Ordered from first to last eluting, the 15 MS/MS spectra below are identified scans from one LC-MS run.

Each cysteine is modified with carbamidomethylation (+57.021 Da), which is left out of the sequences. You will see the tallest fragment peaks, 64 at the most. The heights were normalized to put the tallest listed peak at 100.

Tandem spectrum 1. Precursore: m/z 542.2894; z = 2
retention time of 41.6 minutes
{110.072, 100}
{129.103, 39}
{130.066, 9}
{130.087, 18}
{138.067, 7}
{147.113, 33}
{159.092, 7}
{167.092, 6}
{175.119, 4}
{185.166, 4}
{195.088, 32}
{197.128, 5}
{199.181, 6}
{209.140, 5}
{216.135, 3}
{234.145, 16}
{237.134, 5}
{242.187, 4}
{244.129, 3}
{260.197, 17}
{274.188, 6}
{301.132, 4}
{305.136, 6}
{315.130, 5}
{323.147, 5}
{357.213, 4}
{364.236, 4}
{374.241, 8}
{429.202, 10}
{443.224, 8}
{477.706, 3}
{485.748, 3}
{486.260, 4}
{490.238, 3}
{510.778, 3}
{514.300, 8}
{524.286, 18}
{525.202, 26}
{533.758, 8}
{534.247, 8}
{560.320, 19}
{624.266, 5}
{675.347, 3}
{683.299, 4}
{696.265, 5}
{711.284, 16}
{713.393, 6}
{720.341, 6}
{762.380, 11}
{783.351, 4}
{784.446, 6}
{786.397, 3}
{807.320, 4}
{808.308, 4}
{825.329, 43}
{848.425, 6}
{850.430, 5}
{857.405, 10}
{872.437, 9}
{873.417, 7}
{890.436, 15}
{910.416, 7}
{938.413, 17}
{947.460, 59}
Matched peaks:
y1 +K 147.11
y2 +S 234.15
y6 720.34
y7 +H 857.41
y7(2+) 429.20
y8(2+) +L 485.75
b3 +LLH 364.24
b7 850.43
y1-H2O 129.10
y1-NH3 130.09
y2-H2O 216.14
a2 199.18
imm H 110.07
Best match: LLHEEIDSK (almost certain, 99%)
Calculated mass: 1082.5608 Da | Precursor mass error: +3.2 ppm | Backbone bonds with an ion: 5 of 8
Likely co-fragmented peptide: HGQSDWNLK [z=2] - b2 195.09, y2 260.20, b3 323.15, y3 374.24, y4 560.32, y5 675.35, b6 711.28, y6 762.38, b7 825.33, y7 890.44, b8 938.41, y8 947.46

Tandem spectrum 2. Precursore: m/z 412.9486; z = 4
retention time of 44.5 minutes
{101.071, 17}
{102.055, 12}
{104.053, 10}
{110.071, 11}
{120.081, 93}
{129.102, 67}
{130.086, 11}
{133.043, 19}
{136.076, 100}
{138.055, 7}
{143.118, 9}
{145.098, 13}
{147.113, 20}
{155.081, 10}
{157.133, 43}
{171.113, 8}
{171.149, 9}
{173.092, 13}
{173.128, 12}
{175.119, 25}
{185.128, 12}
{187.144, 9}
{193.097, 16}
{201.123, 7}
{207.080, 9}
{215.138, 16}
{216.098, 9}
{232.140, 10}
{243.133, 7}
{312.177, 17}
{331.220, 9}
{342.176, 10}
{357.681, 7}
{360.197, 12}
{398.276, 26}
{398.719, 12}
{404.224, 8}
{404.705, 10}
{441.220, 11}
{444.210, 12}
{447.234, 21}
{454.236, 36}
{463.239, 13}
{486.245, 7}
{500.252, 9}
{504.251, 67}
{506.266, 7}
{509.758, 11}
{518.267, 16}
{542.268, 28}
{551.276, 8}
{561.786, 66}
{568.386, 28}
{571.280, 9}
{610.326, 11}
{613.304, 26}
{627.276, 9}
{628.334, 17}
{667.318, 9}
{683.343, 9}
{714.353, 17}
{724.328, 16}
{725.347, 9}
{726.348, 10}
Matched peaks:
y1 +R 175.12
y2 +H 312.18
y3 +E 441.22
y4 +T 542.27
y5 +A 613.30
y6 +T 714.35
y6(2+) 357.68
b2 +AL 185.13
b6 628.33
a2 157.13
internal KEAD 444.21
imm E 102.06
imm H 110.07
imm F 120.08
imm C(cam) 133.04
Best match: ALKEADFCTATEHR (almost certain, 99%)
Calculated mass: 1647.7675 Da | Precursor mass error: -1.3 ppm | Backbone bonds with an ion: 8 of 13
Likely co-fragmented peptide: KVAVIGYGSQGR [z=3] - y2 232.14, y3 360.20, b4 398.28, y4 447.23, y5 504.25, y6 667.32

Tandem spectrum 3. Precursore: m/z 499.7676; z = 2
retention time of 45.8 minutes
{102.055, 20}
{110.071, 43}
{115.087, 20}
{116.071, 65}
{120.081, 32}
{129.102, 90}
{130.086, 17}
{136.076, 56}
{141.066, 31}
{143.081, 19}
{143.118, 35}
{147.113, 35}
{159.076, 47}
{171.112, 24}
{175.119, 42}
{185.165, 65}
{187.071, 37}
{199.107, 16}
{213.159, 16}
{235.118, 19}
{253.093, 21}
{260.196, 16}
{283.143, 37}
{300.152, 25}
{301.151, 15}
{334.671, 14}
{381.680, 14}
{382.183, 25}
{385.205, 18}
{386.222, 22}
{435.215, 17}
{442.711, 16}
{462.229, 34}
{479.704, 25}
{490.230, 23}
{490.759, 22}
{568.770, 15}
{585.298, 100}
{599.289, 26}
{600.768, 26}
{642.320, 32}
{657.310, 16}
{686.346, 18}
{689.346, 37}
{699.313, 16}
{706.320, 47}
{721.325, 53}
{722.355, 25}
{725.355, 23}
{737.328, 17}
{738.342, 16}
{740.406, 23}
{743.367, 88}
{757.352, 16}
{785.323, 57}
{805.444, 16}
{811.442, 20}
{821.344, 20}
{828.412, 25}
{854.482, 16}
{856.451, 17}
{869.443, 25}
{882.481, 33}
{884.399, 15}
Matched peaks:
y1 +R 175.12
y5 585.30
y6 +T 686.35
y7 +G 743.37
y8 +I 856.45
b2 +AA 143.08
y6-H2O(2+) 334.67
y7-H2O 725.36
a2 115.09
parent-H2O(2+) 490.76
Best match: AAIGTPTPDR (almost certain, 99%)
Calculated mass: 997.5193 Da | Precursor mass error: +1.4 ppm | Backbone bonds with an ion: 5 of 9

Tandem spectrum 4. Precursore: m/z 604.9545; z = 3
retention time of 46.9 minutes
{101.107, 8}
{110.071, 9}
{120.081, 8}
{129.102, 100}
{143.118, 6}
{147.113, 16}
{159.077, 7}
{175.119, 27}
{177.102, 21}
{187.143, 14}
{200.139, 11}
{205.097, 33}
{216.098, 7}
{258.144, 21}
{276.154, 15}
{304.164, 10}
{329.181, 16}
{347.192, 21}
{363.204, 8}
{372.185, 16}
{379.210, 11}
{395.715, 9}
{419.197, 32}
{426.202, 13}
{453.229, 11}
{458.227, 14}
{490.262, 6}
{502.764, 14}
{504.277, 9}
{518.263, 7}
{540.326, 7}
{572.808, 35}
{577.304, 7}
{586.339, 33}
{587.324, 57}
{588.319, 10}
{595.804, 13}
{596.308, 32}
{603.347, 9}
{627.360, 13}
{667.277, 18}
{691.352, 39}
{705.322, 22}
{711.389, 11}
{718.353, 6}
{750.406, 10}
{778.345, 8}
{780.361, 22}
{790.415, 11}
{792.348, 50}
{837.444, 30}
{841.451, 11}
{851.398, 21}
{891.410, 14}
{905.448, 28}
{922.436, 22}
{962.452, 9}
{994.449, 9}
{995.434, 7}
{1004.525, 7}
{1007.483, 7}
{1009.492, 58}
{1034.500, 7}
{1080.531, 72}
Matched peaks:
y1 +K 147.11
y8 792.35
y9 +V 891.41
y10 +A 962.45
b8 667.28
b9 +L 780.36
b10 +A 851.40
b10(2+) 426.20
b11 +A 922.44
y1-H2O 129.10
imm K 101.11
imm H 110.07
Best match: AGGHASDALAAVSGNNESGK (highly likely, 90%)
Calculated mass: 1811.8398 Da | Precursor mass error: +1.0 ppm | Backbone bonds with an ion: 6 of 19
Likely co-fragmented peptide: KAGDSFVTVER [z=2] - y1 175.12, b2 200.14, b4 372.19, y4 504.28, y5 603.35, y7 837.44, y9 1009.49, y10 1080.53

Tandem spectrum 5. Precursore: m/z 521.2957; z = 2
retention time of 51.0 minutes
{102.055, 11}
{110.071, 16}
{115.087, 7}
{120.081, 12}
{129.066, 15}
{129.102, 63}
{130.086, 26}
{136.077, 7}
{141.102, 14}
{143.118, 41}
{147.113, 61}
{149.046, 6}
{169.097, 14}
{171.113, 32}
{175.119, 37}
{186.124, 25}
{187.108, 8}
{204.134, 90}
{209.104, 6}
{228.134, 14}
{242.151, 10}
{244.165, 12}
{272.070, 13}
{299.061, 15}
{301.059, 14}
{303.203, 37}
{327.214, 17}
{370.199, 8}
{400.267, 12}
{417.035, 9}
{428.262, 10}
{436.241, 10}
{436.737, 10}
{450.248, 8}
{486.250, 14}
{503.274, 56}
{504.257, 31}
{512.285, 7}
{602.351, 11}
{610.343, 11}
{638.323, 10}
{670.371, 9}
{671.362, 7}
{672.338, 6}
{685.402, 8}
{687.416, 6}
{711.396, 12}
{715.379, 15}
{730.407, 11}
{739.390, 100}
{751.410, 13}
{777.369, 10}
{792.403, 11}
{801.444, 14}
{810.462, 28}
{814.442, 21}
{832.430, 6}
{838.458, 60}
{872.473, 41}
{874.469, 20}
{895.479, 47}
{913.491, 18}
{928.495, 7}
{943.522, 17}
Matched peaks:
y1 +K 147.11
y2 +G 204.13
y3 +V 303.20
y6 +PWE 715.38
y7(2+) +R 436.24
y8 +G 928.50
b2 +LG 171.11
b3 +R 327.21
b5 +PW 610.34
b6 +E 739.39
b6(2+) 370.20
b7 +V 838.46
b8 +G 895.48
y1-H2O 129.10
y1-NH3 130.09
y2-H2O 186.12
y2-NH3 187.11
a2 143.12
a6 711.40
a7 810.46
parent-H2O(2+) 512.29
imm E 102.06
Best match: LGRPWEVGK (almost certain, 99%)
Calculated mass: 1040.5767 Da | Precursor mass error: +0.1 ppm | Backbone bonds with an ion: 7 of 8
Likely co-fragmented peptide: VAAAQALAAEK [z=2] - b3 242.15, y6 602.35, y7 730.41, y8 801.44, y10 943.52

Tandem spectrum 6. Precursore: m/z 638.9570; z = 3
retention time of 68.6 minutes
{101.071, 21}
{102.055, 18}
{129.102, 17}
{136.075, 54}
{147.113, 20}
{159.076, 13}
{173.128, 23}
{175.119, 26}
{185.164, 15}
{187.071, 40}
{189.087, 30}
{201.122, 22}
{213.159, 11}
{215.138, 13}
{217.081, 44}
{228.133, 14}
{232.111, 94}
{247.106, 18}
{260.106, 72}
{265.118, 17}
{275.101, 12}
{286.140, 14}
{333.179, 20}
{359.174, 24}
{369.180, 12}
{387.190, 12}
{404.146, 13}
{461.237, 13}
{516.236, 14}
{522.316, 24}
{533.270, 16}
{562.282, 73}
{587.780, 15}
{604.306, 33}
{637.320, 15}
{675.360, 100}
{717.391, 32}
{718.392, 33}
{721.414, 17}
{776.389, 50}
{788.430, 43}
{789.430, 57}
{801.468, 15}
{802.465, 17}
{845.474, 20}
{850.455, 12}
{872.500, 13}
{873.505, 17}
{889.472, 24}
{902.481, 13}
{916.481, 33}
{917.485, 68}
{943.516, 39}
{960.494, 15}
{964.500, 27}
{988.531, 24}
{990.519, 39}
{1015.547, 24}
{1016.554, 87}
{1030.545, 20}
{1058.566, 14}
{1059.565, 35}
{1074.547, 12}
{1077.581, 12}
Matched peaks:
y1 +K 147.11
y3 +GE 333.18
y4 +Q 461.24
y5 +T 562.28
y6 +I 675.36
y8 +GL 845.47
y9 +D 960.49
y10 +N 1074.55
y1-H2O 129.10
b2-H2O 275.10
b3-H2O 404.15
a1 102.06
a2 265.12
internal DGL 286.14
imm Q 101.07
imm Y 136.08
Best match: EYEQQYNDGLITQGEK (highly likely, 90%)
Calculated mass: 1913.8643 Da | Precursor mass error: -7.9 ppm | Backbone bonds with an ion: 8 of 15
Likely co-fragmented peptide: CVVQALAAETGR [z=2] - y1 175.12, b2 260.11, b3 359.17, y5 533.27, y6 604.31, y7 717.39, y8 788.43, y9 916.48, y10 1015.55

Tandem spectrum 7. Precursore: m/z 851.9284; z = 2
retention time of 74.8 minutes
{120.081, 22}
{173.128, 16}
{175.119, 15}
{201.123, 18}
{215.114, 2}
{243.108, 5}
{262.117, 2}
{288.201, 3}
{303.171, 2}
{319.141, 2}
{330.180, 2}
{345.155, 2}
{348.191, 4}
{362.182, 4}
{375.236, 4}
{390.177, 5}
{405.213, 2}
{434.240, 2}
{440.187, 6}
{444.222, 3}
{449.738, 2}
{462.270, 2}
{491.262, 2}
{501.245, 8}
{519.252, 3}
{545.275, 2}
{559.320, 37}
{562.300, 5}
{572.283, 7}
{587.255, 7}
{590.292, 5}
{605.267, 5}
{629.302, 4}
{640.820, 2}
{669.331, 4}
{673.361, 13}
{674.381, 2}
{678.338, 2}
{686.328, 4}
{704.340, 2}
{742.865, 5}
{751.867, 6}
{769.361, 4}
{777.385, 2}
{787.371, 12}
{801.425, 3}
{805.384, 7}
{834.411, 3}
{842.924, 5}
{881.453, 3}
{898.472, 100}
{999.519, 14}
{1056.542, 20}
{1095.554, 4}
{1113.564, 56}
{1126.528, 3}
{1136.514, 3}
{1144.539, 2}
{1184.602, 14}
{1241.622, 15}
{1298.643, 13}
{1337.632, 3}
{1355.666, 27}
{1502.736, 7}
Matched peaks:
y1 +R 175.12
y2 +L 288.20
y3 +S 375.24
y4 +S 462.27
y5 +P 559.32
y6 +N 673.36
y7 +Q 801.43
y8 +P 898.47
y9 +T 999.52
y10 +G 1056.54
y11 +G 1113.56
y12 +A 1184.60
y13 +G 1241.62
y14 +G 1298.64
y15 +G 1355.67
y15(2+) 678.34
y16 +F 1502.74
y16(2+) 751.87
b2 +SL 201.12
b3 +F 348.19
b4 +G 405.21
b6 +GG 519.25
b7 +A 590.29
b9 +GG 704.34
b10 +T 805.38
b13 +PQN 1144.54
y8-NH3 881.45
y9-H2O(2+) 491.26
y11-H2O 1095.55
y14-H2O(2+) 640.82
y15-H2O(2+) 669.33
y16-H2O(2+) 742.87
b3-H2O 330.18
b5-H2O 444.22
b6-H2O 501.25
b7-H2O 572.28
b8-H2O 629.30
b9-H2O 686.33
b10-H2O 787.37
b13-H2O 1126.53
a2 173.13
a7 562.30
a10 777.39
parent-H2O(2+) 842.92
internal QN-CO 215.11
internal QN 243.11
internal FGG 262.12
internal FGGG 319.14
imm F 120.08
Best match: SLFGGGAGGTPQNPSSLR (almost certain, 99%)
Calculated mass: 1701.8434 Da | Precursor mass error: -0.7 ppm | Backbone bonds with an ion: 16 of 17

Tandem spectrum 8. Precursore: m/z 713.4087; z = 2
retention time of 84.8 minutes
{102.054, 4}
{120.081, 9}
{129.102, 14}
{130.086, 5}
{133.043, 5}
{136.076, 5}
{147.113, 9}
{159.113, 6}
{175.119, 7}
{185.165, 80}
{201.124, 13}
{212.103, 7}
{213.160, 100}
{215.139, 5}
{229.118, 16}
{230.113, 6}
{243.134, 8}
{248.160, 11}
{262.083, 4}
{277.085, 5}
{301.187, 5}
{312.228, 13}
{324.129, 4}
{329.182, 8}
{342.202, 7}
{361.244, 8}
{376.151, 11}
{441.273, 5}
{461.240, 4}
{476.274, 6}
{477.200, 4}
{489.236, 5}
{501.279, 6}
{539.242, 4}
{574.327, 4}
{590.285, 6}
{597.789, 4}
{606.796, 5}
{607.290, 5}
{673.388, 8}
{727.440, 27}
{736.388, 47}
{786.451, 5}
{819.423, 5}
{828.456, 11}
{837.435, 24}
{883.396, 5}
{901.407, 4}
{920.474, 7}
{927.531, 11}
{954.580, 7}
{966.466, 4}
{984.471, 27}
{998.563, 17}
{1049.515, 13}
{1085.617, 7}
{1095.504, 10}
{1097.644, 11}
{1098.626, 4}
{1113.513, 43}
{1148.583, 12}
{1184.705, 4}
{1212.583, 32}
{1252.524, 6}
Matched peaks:
y1 +R 175.12
y7 828.46
y8 +V 927.53
y9 +A 998.56
b3 +ASA 230.11
b4 +V 329.18
b3-H2O 212.10
a4 301.19
Best match: ASAVVAVTPDLVQR (highly likely, 90%)
Calculated mass: 1424.7987 Da | Precursor mass error: +2.9 ppm | Backbone bonds with an ion: 6 of 13
Likely co-fragmented peptide: VLVEM[Oxidation]TPYDLTK [z=2] - y1 147.11, b2 213.16, y2 248.16, b3 312.23, y3 361.24, b4 441.27, y4 476.27, y6 736.39, y7 837.44, y8 984.47, y9 1113.51, y10 1212.58

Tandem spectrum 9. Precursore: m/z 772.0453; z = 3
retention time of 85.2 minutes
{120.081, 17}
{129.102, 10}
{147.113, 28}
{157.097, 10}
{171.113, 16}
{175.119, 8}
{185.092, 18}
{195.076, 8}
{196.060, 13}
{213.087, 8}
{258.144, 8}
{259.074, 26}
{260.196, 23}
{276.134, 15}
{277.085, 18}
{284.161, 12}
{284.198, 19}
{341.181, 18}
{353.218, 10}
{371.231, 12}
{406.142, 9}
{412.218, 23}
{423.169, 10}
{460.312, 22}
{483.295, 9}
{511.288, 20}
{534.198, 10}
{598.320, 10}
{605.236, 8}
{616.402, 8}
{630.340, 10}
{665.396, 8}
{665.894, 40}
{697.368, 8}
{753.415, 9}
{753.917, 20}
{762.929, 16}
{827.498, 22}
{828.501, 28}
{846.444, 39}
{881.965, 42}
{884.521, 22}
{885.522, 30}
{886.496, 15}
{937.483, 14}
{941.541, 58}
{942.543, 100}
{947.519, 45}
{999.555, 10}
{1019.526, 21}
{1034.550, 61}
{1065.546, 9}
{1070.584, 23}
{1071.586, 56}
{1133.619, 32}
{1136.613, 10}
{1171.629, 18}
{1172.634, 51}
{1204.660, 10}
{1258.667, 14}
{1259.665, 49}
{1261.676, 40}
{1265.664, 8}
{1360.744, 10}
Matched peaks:
y1 +R 175.12
y9 999.56
y10 +H 1136.61
y13(2+) +LQQ 753.42
y15(2+) +GE 846.44
y16(2+) +A 881.97
y18(2+) +FQ 1019.53
b2 +EM[Oxidation] 277.09
y17-NH3(2+) 937.48
b2-CH4SO 213.09
b2-H2O 259.07
b3-H2O 406.14
b4-H2O 534.20
b5-H2O 605.24
imm F 120.08
Best match: EM[Oxidation]FQAGELQQHLQENGIAVR (highly likely, 90%)
Calculated mass: 2313.1172 Da | Precursor mass error: -1.3 ppm | Backbone bonds with an ion: 7 of 19
Likely co-fragmented peptide: LGLSTEGGPNGVTVLK [z=2] - y1 147.11, b2 171.11, y2 260.20, b3 284.20, b4 371.23, y4 460.31, y6 616.40, y8 827.50, y9 884.52, y10 941.54, y11 1070.58, y12 1171.63, y13 1258.67

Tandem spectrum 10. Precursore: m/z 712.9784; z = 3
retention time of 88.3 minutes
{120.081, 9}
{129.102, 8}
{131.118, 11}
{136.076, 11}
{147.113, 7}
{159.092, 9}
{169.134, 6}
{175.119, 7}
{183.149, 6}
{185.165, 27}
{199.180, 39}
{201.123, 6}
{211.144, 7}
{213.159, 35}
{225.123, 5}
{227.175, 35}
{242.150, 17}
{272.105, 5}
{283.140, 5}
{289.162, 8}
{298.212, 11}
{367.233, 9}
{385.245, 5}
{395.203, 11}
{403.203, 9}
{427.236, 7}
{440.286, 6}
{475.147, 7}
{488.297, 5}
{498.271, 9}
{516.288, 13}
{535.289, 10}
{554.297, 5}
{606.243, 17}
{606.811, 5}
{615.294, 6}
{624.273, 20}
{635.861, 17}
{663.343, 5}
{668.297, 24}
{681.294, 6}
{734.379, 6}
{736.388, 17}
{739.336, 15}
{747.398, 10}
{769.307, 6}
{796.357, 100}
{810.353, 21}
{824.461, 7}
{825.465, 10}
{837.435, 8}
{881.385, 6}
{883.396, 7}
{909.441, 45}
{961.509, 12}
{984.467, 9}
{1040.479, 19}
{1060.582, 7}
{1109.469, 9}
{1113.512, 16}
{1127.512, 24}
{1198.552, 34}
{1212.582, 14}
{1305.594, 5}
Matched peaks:
y1 +R 175.12
y2 +N 289.16
y5 +GYD 624.27
y6 +W 810.35
y7 +A 881.39
y9 +NN 1109.47
y11 +PV 1305.59
b2 +LQ 242.15
b2-NH3 225.12
imm Y 136.08
imm W 159.09
Best match: LQPDMSCPVNNAWGYDNR (highly likely, 90%)
Calculated mass: 2135.9153 Da | Precursor mass error: -0.9 ppm | Backbone bonds with an ion: 8 of 17
Likely co-fragmented peptide: GVPLVNIAQPYQK [z=2] - y1 147.11, b4 367.23, y4 535.29, y5 663.34, y6 734.38, y8 961.51, y9 1060.58

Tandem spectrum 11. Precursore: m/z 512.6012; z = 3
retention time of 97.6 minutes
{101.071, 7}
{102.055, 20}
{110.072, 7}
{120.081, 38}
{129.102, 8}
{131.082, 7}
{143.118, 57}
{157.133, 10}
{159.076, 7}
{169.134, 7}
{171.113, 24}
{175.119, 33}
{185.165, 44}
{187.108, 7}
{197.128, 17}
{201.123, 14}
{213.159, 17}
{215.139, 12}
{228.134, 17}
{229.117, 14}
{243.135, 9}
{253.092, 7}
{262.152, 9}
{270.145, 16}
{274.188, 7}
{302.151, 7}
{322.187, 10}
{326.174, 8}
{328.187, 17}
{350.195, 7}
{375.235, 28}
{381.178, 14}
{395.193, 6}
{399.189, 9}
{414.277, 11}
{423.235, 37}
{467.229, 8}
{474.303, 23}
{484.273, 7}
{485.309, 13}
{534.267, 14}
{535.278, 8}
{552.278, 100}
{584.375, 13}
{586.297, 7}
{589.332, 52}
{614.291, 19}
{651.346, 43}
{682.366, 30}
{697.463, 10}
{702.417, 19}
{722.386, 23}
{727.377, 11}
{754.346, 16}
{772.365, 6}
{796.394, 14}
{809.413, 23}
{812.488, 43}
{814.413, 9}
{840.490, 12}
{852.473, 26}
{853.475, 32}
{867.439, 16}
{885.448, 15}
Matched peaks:
y1 +R 175.12
y2 +F 322.19
y3 +T 423.24
y4 +E 552.28
y5 +V 651.35
y5(2+) 326.17
y6 +A 722.39
y7 +S 809.41
b2 +LT 215.14
b4 +HD 467.23
b5 +F 614.29
b6 +L 727.38
b7 +S 814.41
b8 +A 885.45
y4-H2O 534.27
b2-H2O 197.13
b7-H2O 796.39
b8-H2O 867.44
a5 586.30
imm E 102.06
imm H 110.07
imm F 120.08
Best match: LTHDFLSAVETFR (almost certain, 99%)
Calculated mass: 1534.7780 Da | Precursor mass error: +2.5 ppm | Backbone bonds with an ion: 10 of 12

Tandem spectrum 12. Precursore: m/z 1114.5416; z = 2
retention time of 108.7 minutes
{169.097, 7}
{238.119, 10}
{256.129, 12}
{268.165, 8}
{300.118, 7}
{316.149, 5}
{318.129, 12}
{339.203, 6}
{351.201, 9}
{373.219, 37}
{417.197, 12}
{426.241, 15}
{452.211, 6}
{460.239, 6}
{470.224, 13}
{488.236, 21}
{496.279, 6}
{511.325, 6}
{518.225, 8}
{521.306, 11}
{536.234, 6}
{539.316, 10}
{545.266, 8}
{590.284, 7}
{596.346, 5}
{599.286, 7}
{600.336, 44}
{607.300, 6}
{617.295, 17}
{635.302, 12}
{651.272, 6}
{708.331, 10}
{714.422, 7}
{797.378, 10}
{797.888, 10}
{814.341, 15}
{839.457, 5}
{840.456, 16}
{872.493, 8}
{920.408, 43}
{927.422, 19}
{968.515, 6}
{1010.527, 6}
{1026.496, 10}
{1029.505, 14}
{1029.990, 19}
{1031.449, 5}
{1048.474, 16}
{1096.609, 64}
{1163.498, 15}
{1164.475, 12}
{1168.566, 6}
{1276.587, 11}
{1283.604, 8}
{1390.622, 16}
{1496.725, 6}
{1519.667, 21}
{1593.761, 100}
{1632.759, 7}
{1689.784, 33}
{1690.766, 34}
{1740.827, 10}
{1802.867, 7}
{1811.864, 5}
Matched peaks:
y5 651.27
y6 +Y 814.34
y7 +L 927.42
y8 +V 1026.50
y10 +AA 1168.57
y11 +D 1283.60
y14 +GGV 1496.73
y15 +P 1593.76
y15(2+) 797.38
y16 +F 1740.83
y17 +A 1811.86
b3 +TSE 318.13
b4 +V 417.20
b5 +A 488.24
b6 +F 635.30
b3-H2O 300.12
b5-H2O 470.22
b6-H2O 617.30
a5 460.24
internal SEV 316.15
Best match: TSEVAFPGGVDAAVLYQESCK (highly likely, 90%)
Calculated mass: 2227.0467 Da | Precursor mass error: +9.8 ppm | Backbone bonds with an ion: 11 of 20

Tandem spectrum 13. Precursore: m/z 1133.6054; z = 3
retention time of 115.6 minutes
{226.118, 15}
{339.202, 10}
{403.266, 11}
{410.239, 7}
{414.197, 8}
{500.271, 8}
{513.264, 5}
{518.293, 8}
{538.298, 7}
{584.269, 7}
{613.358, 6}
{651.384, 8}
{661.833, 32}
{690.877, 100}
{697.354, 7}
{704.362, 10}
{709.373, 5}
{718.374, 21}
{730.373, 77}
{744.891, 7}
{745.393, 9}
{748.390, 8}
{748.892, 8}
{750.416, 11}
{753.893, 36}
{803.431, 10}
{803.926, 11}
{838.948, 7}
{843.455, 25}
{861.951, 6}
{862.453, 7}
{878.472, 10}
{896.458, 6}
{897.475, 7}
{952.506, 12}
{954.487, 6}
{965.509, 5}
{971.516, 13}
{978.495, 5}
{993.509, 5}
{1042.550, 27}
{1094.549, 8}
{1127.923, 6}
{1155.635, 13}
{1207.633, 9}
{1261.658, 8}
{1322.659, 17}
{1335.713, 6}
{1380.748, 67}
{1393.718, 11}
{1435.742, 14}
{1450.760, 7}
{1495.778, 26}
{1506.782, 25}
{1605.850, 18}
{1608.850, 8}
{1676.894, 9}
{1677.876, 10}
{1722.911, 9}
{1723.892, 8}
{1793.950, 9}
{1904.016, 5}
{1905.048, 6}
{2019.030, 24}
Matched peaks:
y3 +QKK 403.27
y4 +D 518.29
y6 +PD 730.37
y7 +L 843.46
y8 +Q 971.52
y9 +A 1042.55
y10 +L 1155.64
y12 +PQ 1380.75
y12(2+) 690.88
y13 +D 1495.78
y13(2+) 748.39
y14 +L 1608.85
y15 +N 1722.91
y15(2+) 861.95
y16 +A 1793.95
y16(2+) 897.48
y25(2+) 1393.72
b5 500.27
b6 +I 613.36
b7 +H 750.42
b8 +Q 878.47
b9 +S 965.51
b10 +E 1094.55
b11 +L 1207.63
b12 +D 1322.66
b12(2+) 661.83
b13 +L 1435.74
b13(2+) 718.37
b14 +A 1506.78
b14(2+) 753.89
b15 +V 1605.85
b15(2+) 803.43
b16 +A 1676.89
b16(2+) 838.95
b18 +NL 1904.02
b18(2+) 952.51
b19 +D 2019.03
y8-NH3 954.49
y9-NH3(2+) 513.26
b13-H2O(2+) 709.37
b14-H2O(2+) 744.89
parent-NH3(3+) 1127.92
internal PQ 226.12
internal PQL 339.20
internal PQLA 410.24
internal ANLD 414.20
internal PQLAQ 538.30
internal PDDQK 584.27
internal PQLAQL 651.38
b14-H2O(2+) isotope 745.39
y13(2+) isotope 748.89
b15(2+) isotope 803.93
y15(2+) isotope 862.45
Best match: VGTLEIHQSELDLAVANLDPQLAQLPDDQKK (highly likely, 90%)
Calculated mass: 3397.7729 Da | Precursor mass error: +6.3 ppm | Backbone bonds with an ion: 22 of 30

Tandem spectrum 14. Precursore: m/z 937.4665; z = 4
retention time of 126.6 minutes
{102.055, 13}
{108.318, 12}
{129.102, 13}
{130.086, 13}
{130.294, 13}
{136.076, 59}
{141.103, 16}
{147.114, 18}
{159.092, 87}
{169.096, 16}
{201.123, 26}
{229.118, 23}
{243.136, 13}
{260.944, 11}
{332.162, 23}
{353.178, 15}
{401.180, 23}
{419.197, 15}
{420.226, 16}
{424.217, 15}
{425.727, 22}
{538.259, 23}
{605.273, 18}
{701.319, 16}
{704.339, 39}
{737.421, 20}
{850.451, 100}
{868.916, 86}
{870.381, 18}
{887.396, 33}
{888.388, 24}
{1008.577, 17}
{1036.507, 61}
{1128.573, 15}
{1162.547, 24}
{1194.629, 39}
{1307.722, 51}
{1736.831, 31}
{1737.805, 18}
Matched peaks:
y1 +K 147.11
y3 +SW 420.23
y7 850.45
y7(2+) 425.73
y9 +GE 1036.51
y16 1736.83
y16(2+) 868.92
b2 +EV 229.12
b7 737.42
b10 +LGT 1008.58
b12 +GE 1194.63
b13 +L 1307.72
y1-H2O 129.10
y1-NH3 130.09
a1 102.06
a2 201.12
internal PA-CO 141.10
internal PA 169.10
internal EL 243.14
internal PAY 332.16
internal PPGTA 424.22
internal PPGTAN 538.26
internal PAYSW 605.27
internal PAYSWV 704.34
imm Y 136.08
imm W 159.09
Best match: EVIGPQILGTGELPAYSWVPPGTANYGEPAYVSWK (highly likely, 90%)
Calculated mass: 3745.8668 Da | Precursor mass error: -8.0 ppm | Backbone bonds with an ion: 10 of 34

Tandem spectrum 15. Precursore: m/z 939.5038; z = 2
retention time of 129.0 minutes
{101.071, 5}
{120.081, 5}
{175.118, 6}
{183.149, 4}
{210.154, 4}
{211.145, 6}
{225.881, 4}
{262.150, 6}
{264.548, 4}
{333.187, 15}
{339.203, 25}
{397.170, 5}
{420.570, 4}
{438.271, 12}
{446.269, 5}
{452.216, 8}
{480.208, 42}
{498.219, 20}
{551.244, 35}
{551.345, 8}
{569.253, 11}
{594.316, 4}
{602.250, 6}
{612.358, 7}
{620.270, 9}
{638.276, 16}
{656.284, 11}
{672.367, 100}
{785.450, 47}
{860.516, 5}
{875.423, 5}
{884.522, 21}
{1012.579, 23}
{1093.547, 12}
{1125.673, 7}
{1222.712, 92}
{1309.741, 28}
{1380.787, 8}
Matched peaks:
y1 +R 175.12
y2 +S 262.15
y3 +A 333.19
y4 +I 446.27
y6 +PE 672.37
y7 +L 785.45
y8 +V 884.52
y9 +Q 1012.58
y10 +L 1125.67
y11 +P 1222.71
y12 +S 1309.74
y13 +A 1380.79
b4 397.17
b5 +T 498.22
b6 +A 569.25
b7 +S 656.28
b11 1093.55
b5-H2O 480.21
b6-H2O 551.24
b7-H2O 638.28
internal PL-CO 183.15
internal PL 211.15
internal PLQ 339.20
internal PLQV 438.27
imm Q 101.07
Best match: [Gln->pyro-Glu]-QLDGTASPLQVLPEIASR (almost certain, 99%)
Calculated mass: 1876.9894 Da | Precursor mass error: +1.9 ppm | Backbone bonds with an ion: 13 of 17

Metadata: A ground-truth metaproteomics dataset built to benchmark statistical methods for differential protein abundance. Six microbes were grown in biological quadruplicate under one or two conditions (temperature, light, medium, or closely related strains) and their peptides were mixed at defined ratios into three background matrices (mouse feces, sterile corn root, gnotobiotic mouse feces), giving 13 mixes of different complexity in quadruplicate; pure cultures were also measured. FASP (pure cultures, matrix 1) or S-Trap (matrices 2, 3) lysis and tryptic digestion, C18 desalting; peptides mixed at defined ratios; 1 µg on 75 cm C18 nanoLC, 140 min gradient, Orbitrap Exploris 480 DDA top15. Digestion: trypsin. For these measurements the instrument was Orbitrap Exploris 480 and fragmentation was done by HCD.